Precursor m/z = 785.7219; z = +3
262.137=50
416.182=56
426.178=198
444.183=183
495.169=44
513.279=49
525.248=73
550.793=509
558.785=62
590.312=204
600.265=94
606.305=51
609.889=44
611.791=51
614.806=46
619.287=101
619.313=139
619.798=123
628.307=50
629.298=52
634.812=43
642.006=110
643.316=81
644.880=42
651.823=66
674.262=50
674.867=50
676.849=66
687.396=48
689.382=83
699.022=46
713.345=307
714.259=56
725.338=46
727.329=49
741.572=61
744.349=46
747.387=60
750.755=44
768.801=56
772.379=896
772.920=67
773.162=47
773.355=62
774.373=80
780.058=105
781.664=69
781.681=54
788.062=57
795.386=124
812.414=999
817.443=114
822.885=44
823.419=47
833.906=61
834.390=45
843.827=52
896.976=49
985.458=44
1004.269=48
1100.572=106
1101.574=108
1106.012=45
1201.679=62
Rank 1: IVNGEEAVP[+15.9949]GSWPWQVSLQDK
Assignment confidence: less likely
Also possible: IVNGEEAVPGSW[+15.9949]PWQVSLQDK, less likely
The peaks do not settle the modification site.
Neutral mass: 2354.144 Da
Interpreted peaks for the first candidate: 262.137 y(2); 550.793 y(9)²⁺; 590.312 y(5); 689.382 y(6); 713.345 b(7); 772.379 y(13)²⁺; 795.386 b(8)-NH3; 812.414 b(8); 817.443 y(7); 1100.572 y(9); 1101.574 y(9) iso1

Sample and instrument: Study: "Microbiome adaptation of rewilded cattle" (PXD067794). The analysed material came from Bos taurus. Conditions of this sample: material: feces; setting: rewilded free-ranging herd, forest and coastal foraging; extract: microbial cell protein, in-gel tryptic digest. The digesting enzyme was trypsin. The instrument in this experiment was timsTOF Pro.